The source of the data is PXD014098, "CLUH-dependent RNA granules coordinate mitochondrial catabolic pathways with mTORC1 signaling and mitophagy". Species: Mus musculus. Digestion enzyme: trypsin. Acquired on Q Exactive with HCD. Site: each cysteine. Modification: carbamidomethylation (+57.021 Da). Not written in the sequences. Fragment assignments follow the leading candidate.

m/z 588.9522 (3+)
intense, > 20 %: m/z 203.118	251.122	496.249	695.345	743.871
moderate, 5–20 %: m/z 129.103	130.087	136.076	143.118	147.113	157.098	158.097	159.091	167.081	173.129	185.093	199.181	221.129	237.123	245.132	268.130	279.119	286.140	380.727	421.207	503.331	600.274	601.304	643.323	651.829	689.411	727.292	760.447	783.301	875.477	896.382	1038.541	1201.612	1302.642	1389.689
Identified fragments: y1 (147.113); y4 (503.331); y5 (689.411); y6 (760.447); y6++ (380.727); y7 (875.477); y8 (1038.541); y9 (1201.612); y9++ (601.304); y10 (1302.642); y10++ (651.829); y11 (1389.689); y11++ (695.345); y12++ (743.871); y12+++ (496.249); b2 (279.119); y1-H2O (129.103); y1-NH3 (130.087); a2 (251.122); internal PS-CO (157.098); internal PS-H2O (167.081); internal PS (185.093); internal PST-H2O (268.130); internal PST (286.140); internal PSTYYD (727.292); immonium Y (136.076); immonium W (159.091)
Peptide candidates:
- FMPSTYYDAWSLRK, probability 99%
Calculated monoisotopic mass: 1763.8341 Da
Error: +0.4 ppm
Cleavages seen: 10 of 13
From protein: Annexin A7 (Anxa7, Q07076)
Position in protein: 230-243
Organism: Mus musculus
Neutral mass: 1763.835 Da
Residues the ladder does not order: F1-M2, S11-R13